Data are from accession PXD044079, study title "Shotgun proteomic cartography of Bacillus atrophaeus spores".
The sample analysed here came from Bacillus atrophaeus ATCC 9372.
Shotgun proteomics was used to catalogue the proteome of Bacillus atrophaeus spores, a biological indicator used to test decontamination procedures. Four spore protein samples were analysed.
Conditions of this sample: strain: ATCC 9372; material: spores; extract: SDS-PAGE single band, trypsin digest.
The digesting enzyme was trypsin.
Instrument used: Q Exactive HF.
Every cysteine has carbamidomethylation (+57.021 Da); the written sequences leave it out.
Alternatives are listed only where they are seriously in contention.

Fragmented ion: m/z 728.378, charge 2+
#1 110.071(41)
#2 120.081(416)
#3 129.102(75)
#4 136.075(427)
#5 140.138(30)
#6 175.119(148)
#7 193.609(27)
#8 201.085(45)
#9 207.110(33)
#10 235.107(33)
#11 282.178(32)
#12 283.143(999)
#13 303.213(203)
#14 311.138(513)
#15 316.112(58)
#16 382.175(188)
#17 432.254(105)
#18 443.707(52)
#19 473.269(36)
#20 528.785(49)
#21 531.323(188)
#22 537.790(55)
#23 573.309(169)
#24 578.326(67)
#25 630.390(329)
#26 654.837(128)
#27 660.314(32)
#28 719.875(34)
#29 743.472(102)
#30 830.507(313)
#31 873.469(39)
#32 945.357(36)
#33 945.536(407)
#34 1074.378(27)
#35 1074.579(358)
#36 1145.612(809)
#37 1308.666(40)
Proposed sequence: FYAEDSIVVEKR [99%]
Mods: none | Calculated mass: 1454.7405 Da | Bond coverage: 11 of 11 | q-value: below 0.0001 | Protein's organism: Bacillus atrophaeus | Measured neutral mass: 1454.741 Da | Order taken from the database: none
Peak identities:
immonium F: 120.08
immonium Y: 136.08
y1: 175.12
internal-AE: 201.09
internal-YA-CO: 207.11
internal-YA: 235.11
a2: 283.14
y2: 303.21
b2: 311.14
internal-AED: 316.11
b3: 382.18
y3: 432.25
y8^2: 473.27
y9-H2O^2: 528.79
y4: 531.32
y9^2: 537.79
y10^2: 573.31
y5: 630.39
y11^2: 654.84
y6: 743.47
y7: 830.51
y8: 945.54
y9: 1074.58
y10: 1145.61
y11: 1308.67